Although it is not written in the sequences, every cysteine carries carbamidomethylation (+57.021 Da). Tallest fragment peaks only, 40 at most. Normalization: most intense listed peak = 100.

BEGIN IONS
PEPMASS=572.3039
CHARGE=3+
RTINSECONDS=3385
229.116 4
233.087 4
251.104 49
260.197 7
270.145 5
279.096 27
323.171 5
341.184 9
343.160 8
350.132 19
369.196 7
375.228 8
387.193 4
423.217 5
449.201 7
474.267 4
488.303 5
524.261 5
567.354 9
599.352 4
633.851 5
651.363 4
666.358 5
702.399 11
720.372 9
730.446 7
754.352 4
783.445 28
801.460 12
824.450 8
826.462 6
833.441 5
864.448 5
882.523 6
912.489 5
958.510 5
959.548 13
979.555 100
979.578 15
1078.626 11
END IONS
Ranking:
#1 DYAVSTVPVTDGLHLK: confident
Modified residues: none
Molecular formula: C77H123N19O25
Monoisotopic mass: 1713.8938 Da
Precursor mass error: -2.3 ppm
Intensity explained: 58%
Bonds covered: 8 of 15
Observed mass: 1713.890 Da
Order not fixed by the main ion series: D1-Y2, S5-T6, P8-V9, T10-D11, G12-H14, L15-K16
Fragment annotation: [(260.20, "y2"), (567.35, "y5"), (783.45, "y7"), (979.56, "y9"), (1078.63, "y10"), (633.85, "y12^2"), (279.10, "b2"), (350.13, "b3"), (449.20, "b4"), (251.10, "a2")]

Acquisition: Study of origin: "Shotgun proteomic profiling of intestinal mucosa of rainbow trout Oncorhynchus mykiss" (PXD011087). The analysed material came from Oncorhynchus mykiss. Sample details: material: posterior intestinal mucosa; treatment: Yersinia ruckeri biotype 1 (CSF007-82) bath exposure; time: 3 days post exposure; extract: FASP tryptic digest. Proteolysis was carried out with trypsin. Instrument used: TripleTOF 5600.